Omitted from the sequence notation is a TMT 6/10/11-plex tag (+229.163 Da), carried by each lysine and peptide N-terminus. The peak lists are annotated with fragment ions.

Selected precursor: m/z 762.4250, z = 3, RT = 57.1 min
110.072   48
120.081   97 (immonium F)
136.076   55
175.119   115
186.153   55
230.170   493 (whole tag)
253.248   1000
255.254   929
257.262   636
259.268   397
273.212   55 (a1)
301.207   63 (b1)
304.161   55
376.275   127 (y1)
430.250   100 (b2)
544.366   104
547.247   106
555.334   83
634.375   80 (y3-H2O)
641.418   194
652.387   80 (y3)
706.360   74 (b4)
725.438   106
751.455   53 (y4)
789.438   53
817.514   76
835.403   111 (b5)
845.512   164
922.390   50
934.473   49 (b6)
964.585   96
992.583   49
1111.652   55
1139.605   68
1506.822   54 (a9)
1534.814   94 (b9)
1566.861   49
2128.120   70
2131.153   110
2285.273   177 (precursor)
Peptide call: AEFEEVNKEVFEK - almost certain
Modifications: only the fixed ones; Precursor error: -1.2 ppm; Matched intensity: 27%; Backbone bonds with an ion: 8 of 12; Residues the ladder does not order: F3-E4, N7-E9, F11-E12

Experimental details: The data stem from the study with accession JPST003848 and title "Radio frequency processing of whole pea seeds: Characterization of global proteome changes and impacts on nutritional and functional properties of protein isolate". Taxon: Lathyrus oleraceus subsp. oleraceus. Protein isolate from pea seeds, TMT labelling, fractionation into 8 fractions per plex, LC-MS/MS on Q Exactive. Conditions of this sample: material: seed protein isolate. Digestion protease: trypsin. Note that the instrument was Q Exactive.